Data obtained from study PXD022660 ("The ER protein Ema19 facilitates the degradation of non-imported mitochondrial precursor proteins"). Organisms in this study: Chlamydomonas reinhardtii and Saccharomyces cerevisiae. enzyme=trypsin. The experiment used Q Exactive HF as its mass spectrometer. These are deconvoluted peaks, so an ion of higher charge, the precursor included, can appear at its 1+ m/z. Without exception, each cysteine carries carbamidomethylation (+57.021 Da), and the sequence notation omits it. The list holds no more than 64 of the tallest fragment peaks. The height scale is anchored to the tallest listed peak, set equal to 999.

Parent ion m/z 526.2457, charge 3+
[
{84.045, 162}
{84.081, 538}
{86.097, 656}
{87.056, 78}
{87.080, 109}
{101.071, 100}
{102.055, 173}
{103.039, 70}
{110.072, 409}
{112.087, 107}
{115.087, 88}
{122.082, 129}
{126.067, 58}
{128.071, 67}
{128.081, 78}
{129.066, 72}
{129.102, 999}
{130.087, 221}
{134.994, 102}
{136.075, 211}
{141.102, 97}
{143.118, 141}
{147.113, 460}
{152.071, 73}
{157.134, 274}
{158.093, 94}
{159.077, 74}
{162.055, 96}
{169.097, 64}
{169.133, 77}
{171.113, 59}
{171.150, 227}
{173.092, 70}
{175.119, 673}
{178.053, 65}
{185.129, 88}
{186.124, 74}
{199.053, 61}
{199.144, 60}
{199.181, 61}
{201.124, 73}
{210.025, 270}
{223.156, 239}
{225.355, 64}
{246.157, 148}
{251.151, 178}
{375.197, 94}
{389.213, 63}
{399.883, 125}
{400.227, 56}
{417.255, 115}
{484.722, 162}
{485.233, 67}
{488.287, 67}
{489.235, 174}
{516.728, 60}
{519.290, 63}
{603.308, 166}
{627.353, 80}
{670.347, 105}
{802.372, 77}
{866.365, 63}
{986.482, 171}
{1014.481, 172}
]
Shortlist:
1) SKRNDEDEDLEAR, 90%
PTMs: none
Share of listed intensity explained: 29%
Bond coverage: 5 of 12
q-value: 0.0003
Protein match: Nucleolar protein 12 (NOP12, Q08208)
Protein positions: 88-100
Protein's organism: Saccharomyces cerevisiae
Precursor neutral mass: 1575.715 Da
Stretches of unproven order: S1-E8
Interpreted peaks:
84.045	Imm-E-H2O
84.081	Imm-K-NH3
86.097	Imm-L/I
87.056	Imm-N
102.055	Imm-E
112.087	Imm-R-NH3
158.093	y1-NH3
175.119	y1
246.157	y2
375.197	y3
488.287	y4
603.308	y5